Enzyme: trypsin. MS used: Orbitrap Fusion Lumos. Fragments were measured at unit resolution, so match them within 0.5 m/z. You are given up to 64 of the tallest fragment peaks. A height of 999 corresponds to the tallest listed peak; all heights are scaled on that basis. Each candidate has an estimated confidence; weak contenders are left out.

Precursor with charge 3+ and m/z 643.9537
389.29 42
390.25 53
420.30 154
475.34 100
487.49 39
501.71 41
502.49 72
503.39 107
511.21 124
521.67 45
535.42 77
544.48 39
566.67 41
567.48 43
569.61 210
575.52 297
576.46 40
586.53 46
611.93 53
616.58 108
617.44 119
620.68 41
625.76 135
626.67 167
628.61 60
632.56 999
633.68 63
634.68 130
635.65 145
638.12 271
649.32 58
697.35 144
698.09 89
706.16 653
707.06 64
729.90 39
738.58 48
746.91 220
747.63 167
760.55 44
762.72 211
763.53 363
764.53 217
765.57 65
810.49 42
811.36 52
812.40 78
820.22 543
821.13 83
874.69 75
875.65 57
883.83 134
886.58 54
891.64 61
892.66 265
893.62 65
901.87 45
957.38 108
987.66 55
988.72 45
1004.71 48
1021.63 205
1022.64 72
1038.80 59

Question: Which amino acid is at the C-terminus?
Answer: Lysine, i.e. K.

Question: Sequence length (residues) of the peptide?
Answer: Peptide length = 16 residues.

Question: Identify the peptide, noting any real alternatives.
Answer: QYDLNFKEENNDGSEK 99%

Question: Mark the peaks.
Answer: b3-H2O (389.29) | y4 (420.30) | b8-H2O 2+ or y9 2+ (511.21) | y5 (535.42) | y10 2+ or b9-H2O 2+ (575.52) | b5-H2O (616.58) | b5-NH3 (617.44) | b10-H2O 2+ or y6-NH3 (632.56) | p-H2O 3+ (638.12) | y12 2+ (706.16) | y13 2+ (762.72) | y7 (763.53) | y14 2+ (820.22) | b7-H2O (891.64) | y9 (1021.63) | y9 isotope (1022.64) | b8 (1038.80)

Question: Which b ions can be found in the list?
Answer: b8.

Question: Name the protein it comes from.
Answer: phosphopyruvate hydratase (SELMODRAFT_120189, D8SMH9), residues 264 to 279 (shared; other genes: 1).

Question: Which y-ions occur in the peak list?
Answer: y4, y5, y7, y9, y12, y13 and y14.